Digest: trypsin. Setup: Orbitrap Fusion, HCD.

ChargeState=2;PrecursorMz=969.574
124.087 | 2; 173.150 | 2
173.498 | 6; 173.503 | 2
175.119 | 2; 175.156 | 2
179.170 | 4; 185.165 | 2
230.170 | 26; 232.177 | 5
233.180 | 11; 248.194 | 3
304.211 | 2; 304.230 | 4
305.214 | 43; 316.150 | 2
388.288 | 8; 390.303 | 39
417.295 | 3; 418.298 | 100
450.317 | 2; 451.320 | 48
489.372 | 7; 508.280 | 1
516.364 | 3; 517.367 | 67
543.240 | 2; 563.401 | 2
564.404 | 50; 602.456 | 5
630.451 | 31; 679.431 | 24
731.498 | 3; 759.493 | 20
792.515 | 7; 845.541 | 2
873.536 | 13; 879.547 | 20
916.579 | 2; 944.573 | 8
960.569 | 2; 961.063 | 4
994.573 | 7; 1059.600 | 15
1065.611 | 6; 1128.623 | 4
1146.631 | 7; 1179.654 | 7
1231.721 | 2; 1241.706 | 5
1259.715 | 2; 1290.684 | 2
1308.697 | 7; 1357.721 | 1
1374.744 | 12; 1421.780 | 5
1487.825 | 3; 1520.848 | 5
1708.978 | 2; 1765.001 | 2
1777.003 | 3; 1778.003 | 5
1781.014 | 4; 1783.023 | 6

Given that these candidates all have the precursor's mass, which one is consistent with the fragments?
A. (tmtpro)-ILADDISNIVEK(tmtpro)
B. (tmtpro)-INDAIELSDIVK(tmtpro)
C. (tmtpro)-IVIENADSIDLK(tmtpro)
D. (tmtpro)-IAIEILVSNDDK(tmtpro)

(tmtpro)-IVIENADSIDLK(tmtpro), listed as C. Matched ions (b and y): 8 for A, 4 for B, 22 for C and 4 for D.

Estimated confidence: almost certain
What each peak is: cleaved tag (305.214) | internal-DSI (316.150) | a1 (390.303) | b1 (418.298) | y1 (451.320) | a2 (489.372) | b2 (517.367) | y2 (564.404) | a3 (602.456) | b3 (630.451) | y3 (679.431) | a4 (731.498) | b4 (759.493) | y4 (792.515) | a5 (845.541) | b5 (873.536) | y5 (879.547) | a6 (916.579) | b6 (944.573) | prec-H2O++ (960.569) | prec-NH3++ (961.063) | y6 (994.573) | b7 (1059.600) | y7 (1065.611) | b8-H2O (1128.623) | b8 (1146.631) | y8 (1179.654) | a9 (1231.721) | b9-H2O (1241.706) | b9 (1259.715) | y9-H2O (1290.684) | y9 (1308.697) | b10-NH3 (1357.721) | b10 (1374.744) | y10 (1421.780) | b11 (1487.825) | y11 (1520.848)